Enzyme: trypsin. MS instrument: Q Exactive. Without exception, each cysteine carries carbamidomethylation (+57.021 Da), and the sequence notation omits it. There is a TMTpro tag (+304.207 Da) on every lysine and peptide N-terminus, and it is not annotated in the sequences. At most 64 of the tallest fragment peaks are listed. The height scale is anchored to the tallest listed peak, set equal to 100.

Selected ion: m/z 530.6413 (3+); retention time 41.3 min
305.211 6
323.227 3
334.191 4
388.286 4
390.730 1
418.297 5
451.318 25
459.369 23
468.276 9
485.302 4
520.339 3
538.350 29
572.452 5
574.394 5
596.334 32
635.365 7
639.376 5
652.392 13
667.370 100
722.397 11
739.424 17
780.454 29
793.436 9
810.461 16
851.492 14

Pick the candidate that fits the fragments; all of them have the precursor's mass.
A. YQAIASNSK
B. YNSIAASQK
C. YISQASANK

Answer: A

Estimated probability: 0.99
Annotation: 305.211 tag ion; 451.318 y(1); 468.276 b(1); 520.339 y(2)-18; 538.350 y(2); 596.334 b(2); 635.365 y(3)-17; 639.376 a(3); 652.392 y(3); 667.370 b(3); 722.397 y(4)-17; 739.424 y(4); 780.454 b(4); 793.436 y(5)-17; 810.461 y(5); 851.492 b(5)